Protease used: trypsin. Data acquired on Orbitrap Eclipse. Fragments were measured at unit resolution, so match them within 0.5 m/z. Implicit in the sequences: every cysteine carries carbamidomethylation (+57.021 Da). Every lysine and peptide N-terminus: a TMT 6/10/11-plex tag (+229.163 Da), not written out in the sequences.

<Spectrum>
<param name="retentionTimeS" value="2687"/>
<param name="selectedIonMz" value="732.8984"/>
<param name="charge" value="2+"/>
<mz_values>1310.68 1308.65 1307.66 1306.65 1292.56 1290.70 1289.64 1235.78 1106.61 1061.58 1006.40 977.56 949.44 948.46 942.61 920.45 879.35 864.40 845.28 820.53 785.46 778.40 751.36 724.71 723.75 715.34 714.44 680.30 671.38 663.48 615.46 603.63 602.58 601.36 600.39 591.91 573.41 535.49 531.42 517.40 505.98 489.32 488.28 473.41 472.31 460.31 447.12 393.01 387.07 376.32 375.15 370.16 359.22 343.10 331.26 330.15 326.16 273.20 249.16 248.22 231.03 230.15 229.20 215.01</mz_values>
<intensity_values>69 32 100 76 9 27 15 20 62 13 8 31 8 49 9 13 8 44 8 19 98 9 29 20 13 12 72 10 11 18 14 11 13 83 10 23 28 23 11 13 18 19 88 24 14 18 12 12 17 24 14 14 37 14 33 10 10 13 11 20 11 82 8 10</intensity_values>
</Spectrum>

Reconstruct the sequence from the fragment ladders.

From precursor m/z 732.8984 and charge 2+, the neutral mass comes to 1463.782 Da.

y series | from C-terminus | start H2O + H+ (19.018):
y ion 517.40: +498.38 = residues not identified by this step
y ion 680.30: +162.90 = Y
y ion 751.36: +71.06 = A
y ion 864.40: +113.04 = L/I
y ion 977.56: +113.16 = L/I
y ion 1106.61: +129.05 = E
From the last y ion to the intact peptide (MH+): 358.18 = E with the terminal +229.16

b series from the N-terminal end, starting value H+ (1.007):
b1 359.22: +358.21 = E with the terminal +229.16
b2 488.28: +129.06 = E
b3 601.36: +113.08 = L/I
b4 714.44: +113.08 = L/I
b5 785.46: +71.02 = A
b6 948.46: +163.00 = Y
b7 1061.58: +113.12 = L/I
b9 1290.70: +229.12 = a mass that would fit D + N, or Q + T
MH+ - H2O - last b ion: 156.08 = R

Partial sequence: EELLAYL[gap 229.12]R. L is written for L/I.

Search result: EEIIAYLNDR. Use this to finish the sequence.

229.12 = ND (calculated 229.070)
Total: 1463.782 Da calculated, 1463.782 Da from the precursor.

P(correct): 0.99
Assigned peaks:
m/z 517.40: y4
m/z 680.30: y5
m/z 751.36: y6
m/z 376.32: y6(2+)
m/z 864.40: y7
m/z 977.56: y8
m/z 1106.61: y9
m/z 359.22: b1
m/z 488.28: b2
m/z 601.36: b3
m/z 714.44: b4
m/z 785.46: b5
m/z 948.46: b6
m/z 1061.58: b7
m/z 1290.70: b9
m/z 273.20: y2-17
m/z 331.26: a1
m/z 460.31: a2
m/z 573.41: a3
m/z 715.34: b4+i
m/z 949.44: b6+i